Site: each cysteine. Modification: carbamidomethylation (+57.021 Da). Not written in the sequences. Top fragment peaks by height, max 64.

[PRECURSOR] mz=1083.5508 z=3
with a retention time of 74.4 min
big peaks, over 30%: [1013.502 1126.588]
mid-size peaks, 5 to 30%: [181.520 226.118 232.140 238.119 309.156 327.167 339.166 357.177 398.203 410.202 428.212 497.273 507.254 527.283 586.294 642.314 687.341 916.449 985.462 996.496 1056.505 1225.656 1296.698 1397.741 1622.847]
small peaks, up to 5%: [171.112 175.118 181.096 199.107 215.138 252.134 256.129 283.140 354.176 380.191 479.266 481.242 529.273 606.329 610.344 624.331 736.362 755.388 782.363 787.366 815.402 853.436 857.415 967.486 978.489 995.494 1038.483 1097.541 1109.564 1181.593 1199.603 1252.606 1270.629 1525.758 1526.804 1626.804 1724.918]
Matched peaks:
y(1) +R: 175.118
y(2) +G: 232.140
y(3)²⁺ +E: 181.096
y(5) +PA: 529.273
y(6) +G: 586.294
y(7) +T: 687.341
y(8) +Q: 815.402
y(9) +T: 916.449
y(10) +P: 1013.502
y(10)²⁺: 507.254
y(11) +L: 1126.588
y(12) +V: 1225.656
y(13) +A: 1296.698
y(14) +T: 1397.741
y(16) +PQ: 1622.847
b(2) +TL: 215.138
b(14): 1199.603
b(15) +A: 1270.629
b(18) +PSA: 1525.758
b(19) +T: 1626.804
y(10)-H2O: 995.494
y(11)-NH3: 1109.564
y(17)-H2O²⁺: 853.436
b(7)-H2O: 624.331
b(11)-H2O: 996.496
b(14)-H2O: 1181.593
b(15)-H2O: 1252.606
int(AV): 171.112
int(PT): 199.107
int(PQ): 226.118
int(APS-H2O): 238.119
int(APS): 256.129
int(TPQ-H2O): 309.156
int(TPQ): 327.167
int(PTAS): 357.177
int(ATPQ): 398.203
int(TPQT): 428.212
int(PQTAV): 497.273
int(PTASAV): 527.283
Ranked matches:
* TLPTASAVDSAGGAAPSATPQTAVLPTQTGPAEGR 0.99
Mods: none
Elemental formula: C137H226N40O51
Calculated monoisotopic mass: 3247.6321 Da
Bonds covered: 18 of 34
Protein: Chromodomain helicase DNA binding protein CHD1/SWI2/SNF2 (TGME49_258240, S8F110)
Residues: 275-309

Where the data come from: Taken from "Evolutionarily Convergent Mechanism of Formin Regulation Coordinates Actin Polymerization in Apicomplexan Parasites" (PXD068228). The biological material was derived from Toxoplasma gondii ME49. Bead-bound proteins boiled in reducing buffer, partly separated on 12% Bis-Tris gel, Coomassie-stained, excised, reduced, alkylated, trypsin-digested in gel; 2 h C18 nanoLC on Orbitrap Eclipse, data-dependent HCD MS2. Conditions of this sample: strain: ME49; extract: in-gel tryptic digest. The peptides result from digestion with trypsin. Tandem mass spectra were obtained on Orbitrap Eclipse.